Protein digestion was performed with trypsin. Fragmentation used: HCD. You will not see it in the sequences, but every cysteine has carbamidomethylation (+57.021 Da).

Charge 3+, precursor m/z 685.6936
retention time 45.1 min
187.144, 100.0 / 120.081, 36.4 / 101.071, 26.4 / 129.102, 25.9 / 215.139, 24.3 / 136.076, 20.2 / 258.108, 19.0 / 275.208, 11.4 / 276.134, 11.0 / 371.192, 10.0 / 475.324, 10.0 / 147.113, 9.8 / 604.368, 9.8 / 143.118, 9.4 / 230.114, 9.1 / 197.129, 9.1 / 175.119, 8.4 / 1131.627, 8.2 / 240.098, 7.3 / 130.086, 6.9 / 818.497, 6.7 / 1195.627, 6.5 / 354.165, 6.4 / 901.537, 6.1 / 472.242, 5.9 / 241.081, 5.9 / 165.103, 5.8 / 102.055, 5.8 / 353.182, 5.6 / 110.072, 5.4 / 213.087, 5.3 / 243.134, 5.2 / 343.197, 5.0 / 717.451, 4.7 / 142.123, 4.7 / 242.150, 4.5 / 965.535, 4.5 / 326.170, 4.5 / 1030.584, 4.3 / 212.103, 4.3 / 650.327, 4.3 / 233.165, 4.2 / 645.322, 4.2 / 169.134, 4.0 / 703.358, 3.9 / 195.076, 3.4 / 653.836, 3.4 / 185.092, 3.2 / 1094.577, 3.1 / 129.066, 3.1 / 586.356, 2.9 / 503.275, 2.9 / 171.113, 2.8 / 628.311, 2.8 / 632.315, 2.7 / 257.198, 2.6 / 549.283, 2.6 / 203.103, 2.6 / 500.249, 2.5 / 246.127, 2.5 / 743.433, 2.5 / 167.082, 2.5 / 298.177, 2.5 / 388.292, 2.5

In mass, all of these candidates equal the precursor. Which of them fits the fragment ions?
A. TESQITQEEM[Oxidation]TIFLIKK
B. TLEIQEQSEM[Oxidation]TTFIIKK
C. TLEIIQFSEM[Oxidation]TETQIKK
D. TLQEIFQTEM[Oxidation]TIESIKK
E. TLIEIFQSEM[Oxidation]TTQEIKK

Answer: D
Matched ions (b and y): 3 for A, 4 for B, 4 for C, 13 for D and 4 for E.

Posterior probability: 0.99
Labelled peaks:
101.071 imm(Q)
102.055 imm(E)
120.081 imm(F)
129.102 y1-H2O
130.086 y1-NH3
147.113 y1
187.144 a2
197.129 b2-H2O
212.103 int(QT-H2O)
215.139 b2
230.114 int(QT)
240.098 int(QE-H2O)
242.150 int(LQ)
243.134 int(EI)
257.198 y2-H2O
258.108 int(QE)
275.208 y2
276.134 int(FQ)
326.170 b3-NH3
343.197 b3
353.182 int(LQE-H2O)
371.192 int(LQE)
388.292 y3
472.242 b4
475.324 y4
586.356 y5-H2O
604.368 y5
653.836 y11-NH3²⁺
717.451 y6
818.497 y7
901.537 y8-CH4SO
965.535 y8
1030.584 y9-CH4SO
1094.577 y9
1131.627 y10-CH4SO
1195.627 y10